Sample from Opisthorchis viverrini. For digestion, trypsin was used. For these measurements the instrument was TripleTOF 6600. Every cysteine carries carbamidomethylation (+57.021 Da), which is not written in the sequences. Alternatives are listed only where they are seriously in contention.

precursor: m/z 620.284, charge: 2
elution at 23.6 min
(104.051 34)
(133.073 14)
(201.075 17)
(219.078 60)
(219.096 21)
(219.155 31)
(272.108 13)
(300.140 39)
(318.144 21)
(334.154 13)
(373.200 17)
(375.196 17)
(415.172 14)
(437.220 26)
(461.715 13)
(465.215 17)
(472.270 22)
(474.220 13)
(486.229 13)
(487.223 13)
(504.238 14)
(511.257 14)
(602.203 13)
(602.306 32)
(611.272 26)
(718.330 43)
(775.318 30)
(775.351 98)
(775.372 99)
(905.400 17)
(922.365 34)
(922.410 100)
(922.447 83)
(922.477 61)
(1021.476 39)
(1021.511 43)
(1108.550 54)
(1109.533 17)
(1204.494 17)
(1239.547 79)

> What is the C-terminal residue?
Lysine, written K.

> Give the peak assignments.
y3 (375.196), y4 (504.238), y6 (718.330), y7 (775.351), y8 (922.410), y8^2 (461.715), y9 (1021.476), y9^2 (511.257), b2 (219.078), b3 (318.144), b4 (465.215), y4-H2O (486.229), y4-NH3 (487.223), y8-NH3 (905.400), b3-H2O (300.140), a4 (437.220), parent-H2O^2 (611.272), parent (1239.547), imm(M) (104.051)

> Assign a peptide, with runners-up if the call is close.
MSVFGVDENNK (prob. 99%)

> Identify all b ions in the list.
b2, b3 and b4.

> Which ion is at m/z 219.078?
The annotation at m/z 219.078 is b2, which stands for the first 2 residues (MS), charge 1+.

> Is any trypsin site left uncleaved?
Count: 0.

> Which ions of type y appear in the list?
y3, y4, y6, y7, y8 and y9.